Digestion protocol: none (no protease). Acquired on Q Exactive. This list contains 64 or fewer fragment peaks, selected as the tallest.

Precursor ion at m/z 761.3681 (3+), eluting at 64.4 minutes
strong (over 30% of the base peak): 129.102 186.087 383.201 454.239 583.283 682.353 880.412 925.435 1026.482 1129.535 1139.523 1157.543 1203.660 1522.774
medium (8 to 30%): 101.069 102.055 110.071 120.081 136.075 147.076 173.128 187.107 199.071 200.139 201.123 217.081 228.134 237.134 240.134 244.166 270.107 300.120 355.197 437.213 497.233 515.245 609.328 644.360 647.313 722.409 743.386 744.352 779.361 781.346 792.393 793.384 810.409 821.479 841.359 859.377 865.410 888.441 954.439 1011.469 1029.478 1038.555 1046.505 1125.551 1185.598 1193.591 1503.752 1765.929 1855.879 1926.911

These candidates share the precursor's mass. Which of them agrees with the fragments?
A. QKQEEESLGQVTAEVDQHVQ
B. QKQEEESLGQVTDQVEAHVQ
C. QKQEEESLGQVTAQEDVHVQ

Answer: B

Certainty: 99%
Ions assigned: 101.07: a1 | 102.06: imm. E | 110.07: imm. H | 120.08: b2-H2O²⁺ | 147.08: y1 | 173.13: int. SL-CO | 186.09: int. GQ | 199.07: int. ES-H2O | 201.12: int. SL | 217.08: int. ES | 228.13: y2-H2O | 237.13: int. HV | 240.13: b2-NH3 | 383.20: y3 | 437.21: y4-NH3 | 454.24: y4 | 497.23: b4-NH3 | 515.25: b9²⁺ | 583.28: y5 | 682.35: y6 | 792.39: y7-H2O | 793.38: y7-NH3 | 810.41: y7 | 841.36: b7-H2O | 859.38: b7 | 925.44: y8 | 1011.47: b9-H2O | 1026.48: y9 | 1029.48: b9 | 1125.55: y10 | 1139.52: b10-H2O | 1157.54: b10